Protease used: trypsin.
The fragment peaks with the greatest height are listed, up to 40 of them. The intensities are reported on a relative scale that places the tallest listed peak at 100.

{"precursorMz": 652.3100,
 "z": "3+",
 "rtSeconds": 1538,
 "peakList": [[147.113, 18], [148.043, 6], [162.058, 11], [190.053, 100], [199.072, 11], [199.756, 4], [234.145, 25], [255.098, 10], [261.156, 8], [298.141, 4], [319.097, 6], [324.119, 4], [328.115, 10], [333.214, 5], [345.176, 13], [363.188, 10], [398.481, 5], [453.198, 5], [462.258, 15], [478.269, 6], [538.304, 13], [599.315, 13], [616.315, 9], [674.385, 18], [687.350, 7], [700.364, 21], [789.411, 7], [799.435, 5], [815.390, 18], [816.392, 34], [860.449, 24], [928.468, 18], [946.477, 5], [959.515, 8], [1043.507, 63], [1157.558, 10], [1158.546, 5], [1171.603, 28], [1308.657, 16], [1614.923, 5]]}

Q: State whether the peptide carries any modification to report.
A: Yes, namely acetylation on the N-terminus and oxidation on M1.

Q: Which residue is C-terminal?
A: Lysine (K)

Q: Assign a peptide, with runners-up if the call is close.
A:
#1 [+42.0106]-M[+15.9949]ESVAAHKDEVTHVESK: 99%

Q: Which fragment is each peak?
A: 190.053 is b1 | 1043.507 is y9 | 1171.603 is y10 | 234.145 is y2 | 700.364 is y6 | 147.113 is y1 | 928.468 is y8 | 1308.657 is y11 | 462.258 is y4 | 345.176 is y3-18 | 599.315 is y5 | 162.058 is a1 | 363.188 is y3 | 255.098 is b2-64 | 319.097 is b2 | 799.435 is y7
Probably co-isolated: ESEVADLREEK (2+), giving 674.385 is y5 | 789.411 is y6 | 860.449 is y7 | 959.515 is y8